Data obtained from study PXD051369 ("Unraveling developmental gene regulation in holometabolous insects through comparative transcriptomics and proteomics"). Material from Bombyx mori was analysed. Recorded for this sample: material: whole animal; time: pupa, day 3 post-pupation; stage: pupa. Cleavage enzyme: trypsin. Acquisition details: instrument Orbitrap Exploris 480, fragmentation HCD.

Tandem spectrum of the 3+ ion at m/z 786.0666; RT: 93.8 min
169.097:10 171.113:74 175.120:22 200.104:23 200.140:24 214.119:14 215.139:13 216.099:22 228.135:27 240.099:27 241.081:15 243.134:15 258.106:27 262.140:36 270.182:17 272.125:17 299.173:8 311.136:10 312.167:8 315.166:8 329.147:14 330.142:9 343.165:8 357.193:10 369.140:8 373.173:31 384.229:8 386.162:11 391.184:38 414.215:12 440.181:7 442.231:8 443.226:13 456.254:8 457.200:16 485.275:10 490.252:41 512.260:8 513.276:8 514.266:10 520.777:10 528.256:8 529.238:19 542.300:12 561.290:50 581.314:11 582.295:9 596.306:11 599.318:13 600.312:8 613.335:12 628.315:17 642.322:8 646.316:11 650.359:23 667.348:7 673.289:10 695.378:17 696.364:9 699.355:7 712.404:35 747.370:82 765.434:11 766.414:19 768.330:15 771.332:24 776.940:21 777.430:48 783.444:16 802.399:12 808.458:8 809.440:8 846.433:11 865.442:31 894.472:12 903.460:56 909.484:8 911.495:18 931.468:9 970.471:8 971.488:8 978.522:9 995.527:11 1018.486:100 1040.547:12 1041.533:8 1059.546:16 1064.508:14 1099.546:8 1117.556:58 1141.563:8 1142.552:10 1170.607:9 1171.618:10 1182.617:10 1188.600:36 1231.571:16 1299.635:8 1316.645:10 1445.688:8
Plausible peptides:
1) AVVNTNLAQEQAVDGVWAVEDK (0.99)
Modifications: none
Monoisotopic mass: 2355.1707 Da
Error: +3.1 ppm
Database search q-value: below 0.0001
Protein: Putative cuticle protein (BmorCPH3, C0H6F9)
Taxon: Bombyx mori
Order not shown by the fragments: A1-V2, D21-K22
Marked peaks: 171.11 [b2] | 200.10 [int(AQ)] | 200.14 [int(NL-CO)] | 214.12 [int(VN)] | 216.10 [int(NT)] | 228.14 [int(NL)] | 262.14 [y2] | 270.18 [b3] | 272.13 [int(VDG)] | 299.17 [int(NLA)] | 311.14 [int(AQE-H2O)] | 315.17 [int(VNT)] | 329.15 [int(AQE)] | 330.14 [int(NTN)] | 343.17 [int(AVDG)] | 357.19 [int(VWA)] | 373.17 [y3-H2O] | 384.23 [b4] | 391.18 [y3] | 414.22 [int(GVWA)] | 442.23 [int(LAQE)] | 443.23 [y8-H2O²⁺] | 485.28 [b5] | 490.25 [y4] | 561.29 [y5] | 581.31 [b6-H2O] | 582.30 [b6-NH3] | 599.32 [b6] | 695.38 [b7-NH3] | 712.40 [b7] | 747.37 [y6] | 765.43 [b8-H2O] | 766.41 [b8-NH3] | 783.44 [b8] | 846.43 [y7] | 894.47 [b9-NH3] | 903.46 [y8] | 911.50 [b9] | 1018.49 [y9] | 1040.55 [b10] | 1099.55 [y10-H2O] | 1117.56 [y10] | 1188.60 [y11] | 1299.64 [y12-NH3] | 1316.65 [y12] | 1445.69 [y13]